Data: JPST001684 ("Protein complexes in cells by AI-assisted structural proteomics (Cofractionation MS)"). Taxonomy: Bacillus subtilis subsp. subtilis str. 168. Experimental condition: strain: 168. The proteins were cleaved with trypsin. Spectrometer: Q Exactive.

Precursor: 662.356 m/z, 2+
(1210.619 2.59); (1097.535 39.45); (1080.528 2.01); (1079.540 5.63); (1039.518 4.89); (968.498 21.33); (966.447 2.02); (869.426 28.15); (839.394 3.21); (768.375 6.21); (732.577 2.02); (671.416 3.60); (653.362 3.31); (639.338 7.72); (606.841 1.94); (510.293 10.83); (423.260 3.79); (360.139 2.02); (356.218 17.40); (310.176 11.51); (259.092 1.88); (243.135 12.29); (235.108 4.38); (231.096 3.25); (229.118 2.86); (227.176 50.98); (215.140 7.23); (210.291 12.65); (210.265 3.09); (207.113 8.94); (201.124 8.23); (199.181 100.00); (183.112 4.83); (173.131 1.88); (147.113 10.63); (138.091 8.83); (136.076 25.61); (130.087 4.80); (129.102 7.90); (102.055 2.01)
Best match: LLEVTEESLYK
Confidence: firm
Mods: none | Taxon: Bacillus subtilis
What each peak is:
(1210.619 2.59) <y10>; (1097.535 39.45) <y9>; (1080.528 2.01) <?>; (1079.540 5.63) <?>; (1039.518 4.89) <?>; (968.498 21.33) <y8>; (966.447 2.02) <?>; (869.426 28.15) <y7>; (839.394 3.21) <?>; (768.375 6.21) <y6>; (732.577 2.02) <?>; (671.416 3.60) <?>; (653.362 3.31) <?>; (639.338 7.72) <y5>; (606.841 1.94) <?>; (510.293 10.83) <y4>; (423.260 3.79) <y3>; (360.139 2.02) <internal TEE>; (356.218 17.40) <b3>; (310.176 11.51) <y2>; (259.092 1.88) <internal EE>; (243.135 12.29) <internal LE>; (235.108 4.38) <?>; (231.096 3.25) <internal TE>; (229.118 2.86) <internal EV>; (227.176 50.98) <b2>; (215.140 7.23) <internal LE-CO>; (210.291 12.65) <?>; (210.265 3.09) <?>; (207.113 8.94) <?>; (201.124 8.23) <internal VT>; (199.181 100.00) <a2>; (183.112 4.83) <internal VT-H2O>; (173.131 1.88) <?>; (147.113 10.63) <y1>; (138.091 8.83) <?>; (136.076 25.61) <imm Y>; (130.087 4.80) <y1-NH3>; (129.102 7.90) <y1-H2O>; (102.055 2.01) <imm E>